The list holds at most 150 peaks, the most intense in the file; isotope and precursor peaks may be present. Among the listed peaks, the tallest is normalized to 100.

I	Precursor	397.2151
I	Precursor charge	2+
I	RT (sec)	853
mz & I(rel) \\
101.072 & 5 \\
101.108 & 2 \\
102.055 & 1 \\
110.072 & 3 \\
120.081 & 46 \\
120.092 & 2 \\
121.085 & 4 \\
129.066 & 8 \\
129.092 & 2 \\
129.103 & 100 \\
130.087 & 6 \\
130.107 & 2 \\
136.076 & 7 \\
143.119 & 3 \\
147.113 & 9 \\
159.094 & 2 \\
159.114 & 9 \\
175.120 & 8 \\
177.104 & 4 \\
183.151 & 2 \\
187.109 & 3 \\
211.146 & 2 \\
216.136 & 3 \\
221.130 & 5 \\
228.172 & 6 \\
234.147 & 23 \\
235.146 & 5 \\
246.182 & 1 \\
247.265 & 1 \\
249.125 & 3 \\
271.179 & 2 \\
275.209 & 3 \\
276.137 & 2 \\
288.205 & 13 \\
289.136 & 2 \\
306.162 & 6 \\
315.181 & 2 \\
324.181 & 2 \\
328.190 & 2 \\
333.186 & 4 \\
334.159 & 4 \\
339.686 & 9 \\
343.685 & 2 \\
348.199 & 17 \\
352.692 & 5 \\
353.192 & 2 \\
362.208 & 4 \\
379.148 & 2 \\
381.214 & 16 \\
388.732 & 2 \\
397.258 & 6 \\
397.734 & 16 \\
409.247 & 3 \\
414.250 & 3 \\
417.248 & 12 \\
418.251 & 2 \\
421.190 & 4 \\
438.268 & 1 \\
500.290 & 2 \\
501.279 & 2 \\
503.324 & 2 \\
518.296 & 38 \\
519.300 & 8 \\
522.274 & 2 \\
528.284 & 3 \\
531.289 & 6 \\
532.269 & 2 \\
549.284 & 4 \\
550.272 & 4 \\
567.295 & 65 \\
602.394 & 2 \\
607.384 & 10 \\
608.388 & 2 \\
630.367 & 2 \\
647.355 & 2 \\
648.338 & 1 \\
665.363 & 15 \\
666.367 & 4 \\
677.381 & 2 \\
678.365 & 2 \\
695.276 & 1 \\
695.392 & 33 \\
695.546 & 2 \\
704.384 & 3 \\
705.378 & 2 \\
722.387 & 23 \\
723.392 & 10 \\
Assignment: AGFTEIR [confident]
Monoisotopic mass: 792.4130 Da; Precursor mass error: +3.3 ppm; Explained intensity: 33%; Bonds covered: 6 of 6; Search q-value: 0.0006; Measured neutral mass: 792.416 Da
Ion assignments: 101.072 a2, 102.055 immonium E, 120.081 immonium F, 121.085 immonium F 13C, 129.066 b2, 175.120 y1, 271.179 y2-17, 276.137 b3, 288.205 y2, 324.181 y5-18(2+), 333.186 y5(2+), 352.692 y6-18(2+), 353.192 y6-18(2+) 13C, 417.248 y3, 418.251 y3 13C, 500.290 y4-18, 518.296 y4, 519.300 y4 13C, 647.355 y5-18, 648.338 y5-17, 665.363 y5, 666.367 y5 13C, 722.387 y6, 723.392 y6 13C

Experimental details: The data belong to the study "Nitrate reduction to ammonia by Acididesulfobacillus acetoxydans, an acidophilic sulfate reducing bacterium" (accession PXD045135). This sample is of Acididesulfobacillus acetoxydans origin. Experimental condition: strain: DSM 29876; material: cells; medium: anoxic basal medium with glycerol and yeast extract; time: mid-exponential phase; treatment: sulfate as electron acceptor (20 mM sulfate). Digestion protease: trypsin. Mass spectrometer Orbitrap Exploris 480, fragmentation HCD.